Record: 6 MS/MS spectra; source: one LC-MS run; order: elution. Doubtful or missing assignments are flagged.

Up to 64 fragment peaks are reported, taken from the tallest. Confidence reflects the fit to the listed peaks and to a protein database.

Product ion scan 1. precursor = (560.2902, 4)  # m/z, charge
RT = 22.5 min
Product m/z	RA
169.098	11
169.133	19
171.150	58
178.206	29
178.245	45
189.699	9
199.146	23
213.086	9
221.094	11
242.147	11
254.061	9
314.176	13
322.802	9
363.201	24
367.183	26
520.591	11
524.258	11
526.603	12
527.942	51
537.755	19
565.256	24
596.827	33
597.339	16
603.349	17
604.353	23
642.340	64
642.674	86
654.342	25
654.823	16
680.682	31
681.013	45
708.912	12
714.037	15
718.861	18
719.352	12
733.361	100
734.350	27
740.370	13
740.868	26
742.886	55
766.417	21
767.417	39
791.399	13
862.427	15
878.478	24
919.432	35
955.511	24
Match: VVDPLARPIDDKGEPASN[Deamidated]STR
Estimated probability: 80%
Competing matches: other (confidence 20%)
Peak annotations: 171.15 -> a2; 199.15 -> b2; 314.18 -> b3; 363.20 -> y3; 367.18 -> y7++; 524.26 -> y10++; 565.26 -> y5; 642.34 -> y18+++; 642.67 -> y18+++ isotope; 680.68 -> y19+++; 681.01 -> y19+++ isotope; 733.36 -> y7; 919.43 -> y9

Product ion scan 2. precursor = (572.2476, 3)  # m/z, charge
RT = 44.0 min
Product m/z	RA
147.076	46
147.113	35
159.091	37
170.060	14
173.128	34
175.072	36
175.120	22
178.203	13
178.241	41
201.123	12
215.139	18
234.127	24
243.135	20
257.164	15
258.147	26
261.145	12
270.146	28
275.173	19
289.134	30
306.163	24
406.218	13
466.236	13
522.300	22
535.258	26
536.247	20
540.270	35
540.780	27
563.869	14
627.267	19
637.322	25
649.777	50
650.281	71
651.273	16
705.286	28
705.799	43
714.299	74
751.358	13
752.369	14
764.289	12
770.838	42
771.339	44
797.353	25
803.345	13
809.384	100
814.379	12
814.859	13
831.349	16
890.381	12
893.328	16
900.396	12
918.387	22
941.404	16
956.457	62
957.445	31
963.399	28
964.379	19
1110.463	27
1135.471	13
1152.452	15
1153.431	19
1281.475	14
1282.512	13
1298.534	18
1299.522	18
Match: no peptide assigned

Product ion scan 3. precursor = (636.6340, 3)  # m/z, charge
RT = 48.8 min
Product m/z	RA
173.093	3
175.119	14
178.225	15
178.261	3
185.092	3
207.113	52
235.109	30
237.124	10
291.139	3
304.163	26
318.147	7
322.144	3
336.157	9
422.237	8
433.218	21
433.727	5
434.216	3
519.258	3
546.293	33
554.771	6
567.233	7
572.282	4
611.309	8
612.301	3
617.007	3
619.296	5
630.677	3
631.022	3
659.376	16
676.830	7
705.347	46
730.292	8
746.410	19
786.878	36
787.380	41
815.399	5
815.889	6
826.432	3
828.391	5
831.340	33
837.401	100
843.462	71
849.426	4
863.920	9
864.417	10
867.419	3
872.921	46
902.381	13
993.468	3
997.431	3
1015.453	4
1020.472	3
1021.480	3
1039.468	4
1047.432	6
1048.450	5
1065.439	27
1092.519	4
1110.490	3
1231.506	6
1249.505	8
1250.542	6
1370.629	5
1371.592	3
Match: YATYGMLAGDPSILEER plus a sodium ion in place of a proton (+21.982 Da), site not determined
Estimated probability: 90%
Peak annotations: 173.09 -> internal AT; 175.12 -> y1; 185.09 -> internal PS; 207.11 -> a2; 235.11 -> b2; 304.16 -> y2; 318.15 -> b3-H2O; 322.14 -> internal TYG; 336.16 -> b3; 422.24 -> y7++; 519.26 -> y9++; 546.29 -> y4; 554.77 -> y10++; 611.31 -> y11++; 659.38 -> y5; 676.83 -> y12++; 705.35 -> y13++; 746.41 -> y6; 786.88 -> y14++; 787.38 -> y14++ isotope; 826.43 -> y7-NH3; 828.39 -> y15-H2O++; 837.40 -> y15++; 843.46 -> y7; 863.92 -> y16-H2O++; 864.42 -> y16-NH3++; 872.92 -> y16++; 1020.47 -> y9-NH3; 1021.48 -> y9-NH3 isotope; 1047.43 -> b10-H2O; 1065.44 -> b10; 1231.51 -> b12-H2O; 1249.51 -> b12

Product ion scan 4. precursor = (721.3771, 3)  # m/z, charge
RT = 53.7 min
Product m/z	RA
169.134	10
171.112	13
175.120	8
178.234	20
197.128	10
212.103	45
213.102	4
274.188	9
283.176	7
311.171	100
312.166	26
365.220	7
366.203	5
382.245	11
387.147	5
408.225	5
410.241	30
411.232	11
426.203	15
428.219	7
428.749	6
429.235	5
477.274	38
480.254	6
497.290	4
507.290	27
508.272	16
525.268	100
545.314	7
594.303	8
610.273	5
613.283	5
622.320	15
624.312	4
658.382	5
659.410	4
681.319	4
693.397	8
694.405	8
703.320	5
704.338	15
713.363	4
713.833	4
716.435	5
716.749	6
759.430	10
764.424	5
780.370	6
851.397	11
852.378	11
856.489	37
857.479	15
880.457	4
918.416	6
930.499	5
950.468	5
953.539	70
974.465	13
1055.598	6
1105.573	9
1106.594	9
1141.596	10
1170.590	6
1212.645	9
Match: AVADAEFFVASTPPTLAGE[Methyl]VR
Estimated probability: 85%
Competing matches: other (confidence 15%)
Mods: methylation on E19
Formula: C98H152N24O31
Error: +1.8 ppm
Intensity explained: 27%
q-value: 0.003
Protein match: Uncharacterized protein (I4F81_004899, A0ACC3BX61)
Peak annotations: 171.11 -> b2; 175.12 -> y1; 274.19 -> y2; 428.22 -> b5; 428.75 -> y8++; 477.27 -> y9++; 545.31 -> y5; 658.38 -> y6; 704.34 -> b7; 759.43 -> y7; 851.40 -> b8; 856.49 -> y8; 950.47 -> b9; 953.54 -> y9; 1212.65 -> y12

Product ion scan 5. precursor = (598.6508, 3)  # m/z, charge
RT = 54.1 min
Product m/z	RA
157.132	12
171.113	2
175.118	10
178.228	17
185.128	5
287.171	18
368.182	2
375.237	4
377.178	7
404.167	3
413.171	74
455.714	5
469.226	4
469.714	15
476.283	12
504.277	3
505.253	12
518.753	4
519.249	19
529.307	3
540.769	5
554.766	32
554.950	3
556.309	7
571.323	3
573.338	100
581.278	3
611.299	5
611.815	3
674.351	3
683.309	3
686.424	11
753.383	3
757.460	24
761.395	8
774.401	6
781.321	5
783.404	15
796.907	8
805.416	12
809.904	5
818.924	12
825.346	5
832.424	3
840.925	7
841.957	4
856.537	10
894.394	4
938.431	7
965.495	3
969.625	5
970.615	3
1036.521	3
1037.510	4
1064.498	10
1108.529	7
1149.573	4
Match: LASGELTDIVAIPTSIR + a calcium ion in place of two protons (+37.947 Da) (site open)
Estimated probability: 90%
Protein match: Uncharacterized protein (I4F81_008456, A0ACC3C727)
Peak annotations: 157.13 -> a2; 171.11 -> internal VA; 175.12 -> y1; 185.13 -> b2; 287.17 -> y5++; 375.24 -> y3; 476.28 -> y4; 556.31 -> y5-NH3; 573.34 -> y5; 686.42 -> y6; 753.38 -> y14-NH3++; 757.46 -> y7; 796.91 -> y15-NH3++; 805.42 -> y15++; 825.35 -> b8; 832.42 -> y16-NH3++; 840.93 -> y16++; 856.54 -> y8; 938.43 -> b9; 969.63 -> y9; 1108.53 -> b11

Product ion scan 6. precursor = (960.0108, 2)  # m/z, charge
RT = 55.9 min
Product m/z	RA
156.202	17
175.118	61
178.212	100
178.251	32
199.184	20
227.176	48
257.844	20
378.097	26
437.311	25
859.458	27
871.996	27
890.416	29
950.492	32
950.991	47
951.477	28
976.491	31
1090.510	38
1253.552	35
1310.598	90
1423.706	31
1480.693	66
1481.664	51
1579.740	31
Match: LLLVGIGYEADVVESADR
Estimated probability: 90%
Mods: none
Formula: C85H139N21O29
Error: +1.2 ppm
Intensity explained: 51%
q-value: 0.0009
Protein match: Uncharacterized protein (I4F81_001577, A0ACC3BN13)
Peak annotations: 175.12 -> y1; 199.18 -> a2; 227.18 -> b2; 890.42 -> y8; 950.99 -> parent-H2O++; 1090.51 -> y10; 1253.55 -> y11; 1310.60 -> y12; 1480.69 -> y14; 1579.74 -> y15

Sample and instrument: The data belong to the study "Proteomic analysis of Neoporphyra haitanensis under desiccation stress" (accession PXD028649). Sample: Pyropia haitanensis. Freeze-dried thalli lysed in SDT buffer, acetone-precipitated, trypsin-digested, desalted; peptides fractionated and analysed by nano-LC (Easy-nLC 1200, PepMap C18) MS/MS on an Orbitrap Fusion Lumos; label-free quantification. The sample: material: thalli; treatment: desiccation to 5% relative water content. The digest was prepared with trypsin. Spectra were recorded on Orbitrap Fusion Lumos using HCD fragmentation.